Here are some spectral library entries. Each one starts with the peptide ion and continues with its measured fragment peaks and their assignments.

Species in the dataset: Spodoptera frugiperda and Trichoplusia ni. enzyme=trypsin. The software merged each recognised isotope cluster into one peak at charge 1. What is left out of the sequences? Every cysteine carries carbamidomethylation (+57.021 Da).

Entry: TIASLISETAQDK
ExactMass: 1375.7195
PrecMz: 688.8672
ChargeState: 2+
mz: [110.0717, 117.1026, 120.0811, 129.1025, 130.0866, 136.0758, 142.1227, 143.1178, 147.1129, 157.1337, 158.0925, 159.0765, 173.1287, 175.1191, 187.1442, 197.1283, 199.1806, 201.1234, 211.1079, 215.1392, 217.0816, 228.1344, 244.0930, 254.1499, 257.1612, 262.1396, 272.1600, 284.1612, 286.1762, 302.1132, 318.1297, 337.1869, 355.1980, 371.1559, 372.1893, 373.1719, 373.2095, 387.2027, 390.1995, 397.2435, 415.1974, 430.2680, 450.2713, 461.2359, 468.2822, 472.2880, 562.2837, 601.3306, 622.3696, 624.3752, 670.3635, 691.3264, 760.3406, 765.3995, 778.3575, 803.3841, 891.4420, 950.4581, 1004.5303, 1037.4894, 1091.5577, 1144.5820, 1150.5732, 1162.5961]
int: [500, 341, 902, 700, 330, 663, 327, 395, 618, 267, 464, 290, 454, 3249, 9999, 280, 352, 503, 340, 4047, 378, 1081, 323, 1071, 1156, 606, 380, 254, 754, 595, 279, 333, 1185, 343, 445, 568, 313, 982, 598, 280, 1975, 301, 332, 1134, 485, 494, 1217, 502, 395, 536, 301, 507, 295, 306, 2708, 310, 1899, 342, 506, 674, 880, 277, 784, 1834]
label: [null, null, null, "y1-H2O", "y1-NH3", null, null, null, "y1", null, null, "internal AS", "internal SL-CO", null, "a2", "b2-H2O", null, "internal SL", null, "b2", "internal SE", null, "internal QD", "internal IAS-H2O", null, "y2", "internal IAS", null, "b3", null, "internal SET", null, "b4-H2O", null, "y3-H2O", "y3-NH3", "b4", null, "y3", null, null, null, null, "y4", "b5-H2O", null, "y5", null, null, null, null, "y6", "y7-H2O", null, "y7", null, "y8", null, "y9", null, "y10", "y11-H2O", null, "y11"]
Confidence: confident